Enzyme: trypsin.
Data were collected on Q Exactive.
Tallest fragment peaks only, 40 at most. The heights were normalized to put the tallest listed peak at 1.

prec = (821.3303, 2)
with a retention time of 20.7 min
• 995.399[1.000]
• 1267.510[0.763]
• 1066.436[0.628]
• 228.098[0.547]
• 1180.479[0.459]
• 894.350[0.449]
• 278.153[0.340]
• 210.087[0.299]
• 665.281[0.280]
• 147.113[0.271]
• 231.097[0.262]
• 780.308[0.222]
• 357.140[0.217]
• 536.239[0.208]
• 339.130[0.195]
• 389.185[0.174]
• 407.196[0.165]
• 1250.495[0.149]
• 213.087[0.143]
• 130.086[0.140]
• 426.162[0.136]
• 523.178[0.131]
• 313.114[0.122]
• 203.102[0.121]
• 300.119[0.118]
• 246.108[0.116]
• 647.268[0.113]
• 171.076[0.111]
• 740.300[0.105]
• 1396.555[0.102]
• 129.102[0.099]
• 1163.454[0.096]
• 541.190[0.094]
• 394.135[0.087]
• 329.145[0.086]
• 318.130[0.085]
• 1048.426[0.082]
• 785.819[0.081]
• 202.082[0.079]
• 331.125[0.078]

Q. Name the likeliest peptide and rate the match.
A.
1) GSTESNATNDEEEMK (0.99)

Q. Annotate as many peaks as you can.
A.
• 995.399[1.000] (y8)
• 1267.510[0.763] (y11)
• 1066.436[0.628] (y9)
• 228.098[0.547] (b3-H2O)
• 1180.479[0.459] (y10)
• 894.350[0.449] (y7)
• 278.153[0.340] (y2)
• 210.087[0.299] (?)
• 665.281[0.280] (y5)
• 147.113[0.271] (y1)
• 231.097[0.262] (TE internal)
• 780.308[0.222] (y6)
• 357.140[0.217] (b4-H2O)
• 536.239[0.208] (y4)
• 339.130[0.195] (?)
• 389.185[0.174] (y3-H2O)
• 407.196[0.165] (y3)
• 1250.495[0.149] (y11-NH3)
• 213.087[0.143] (TE-H2O internal)
• 130.086[0.140] (y1-NH3)
• 426.162[0.136] (?)
• 523.178[0.131] (?)
• 313.114[0.122] (ESN-H2O internal)
• 203.102[0.121] (TE-CO internal)
• 300.119[0.118] (STE-H2O internal)
• 246.108[0.116] (b3)
• 647.268[0.113] (b7)
• 171.076[0.111] (?)
• 740.300[0.105] (y13-H2O 2+)
• 1396.555[0.102] (y12)
• 129.102[0.099] (y1-H2O)
• 1163.454[0.096] (y10-NH3)
• 541.190[0.094] (?)
• 394.135[0.087] (?)
• 329.145[0.086] (?)
• 318.130[0.085] (STE internal)
• 1048.426[0.082] (y9-H2O)
• 785.819[0.081] (?)
• 202.082[0.079] (SN internal)
• 331.125[0.078] (ESN internal)

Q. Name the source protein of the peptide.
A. calcium/calmodulin-dependent protein kinase (camk2g, A0A671WWU9), residues 394 to 408.